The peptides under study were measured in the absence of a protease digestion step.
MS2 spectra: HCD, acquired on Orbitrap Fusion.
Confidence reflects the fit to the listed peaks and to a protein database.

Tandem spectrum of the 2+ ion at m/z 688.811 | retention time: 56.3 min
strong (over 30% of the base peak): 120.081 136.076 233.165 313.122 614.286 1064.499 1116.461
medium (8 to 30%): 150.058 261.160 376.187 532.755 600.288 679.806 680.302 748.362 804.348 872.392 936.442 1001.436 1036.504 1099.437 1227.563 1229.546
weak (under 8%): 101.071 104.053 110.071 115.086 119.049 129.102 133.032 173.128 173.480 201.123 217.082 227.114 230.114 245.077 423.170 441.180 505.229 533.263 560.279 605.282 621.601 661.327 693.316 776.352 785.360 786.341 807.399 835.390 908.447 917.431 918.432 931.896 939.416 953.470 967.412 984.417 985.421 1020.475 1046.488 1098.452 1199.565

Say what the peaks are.
150.058: y1 +M | 313.122: y2 +Y | 441.180: y3 +Q | 785.360: y6 +RST | 872.392: y7 +S | 1001.436: y8 +E | 1116.461: y9 +D | 1229.546: y10 +L | 261.160: b2 +FL | 376.187: b3 +D | 505.229: b4 +E | 748.362: b6 +SR | 835.390: b7 +S | 936.442: b8 +T | 1064.499: b9 +Q | 532.755: b9++ | 1227.563: b10 +Y | 614.286: b10++ | 423.170: y3-H2O | 984.417: y8-NH3 | 1098.452: y9-H2O | 1099.437: y9-NH3 | 918.432: b8-H2O | 1046.488: b9-H2O | 605.282: b10-H2O++ | 233.165: a2 | 807.399: a7 | 908.447: a8 | 1036.504: a9 | 1199.565: a10 | 679.806: precursor-H2O++ | 680.302: precursor-NH3++ | 217.082: int(ES) | 230.114: int(TQ) | 245.077: int(DE) | 101.071: immonium Q | 104.053: immonium M | 120.081: immonium F | 136.076: immonium Y | 985.421: y8-NH3 iso1

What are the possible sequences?
FLDESRSTQYM (confident, 99%)

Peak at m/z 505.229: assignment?
m/z 505.229 = b4; the first 4 residues (FLDE), charge 1+.

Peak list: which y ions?
y1, y2, y3, y6, y7, y8, y9 and y10.

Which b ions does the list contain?
b2, b3, b4, b6, b7, b8, b9 and b10.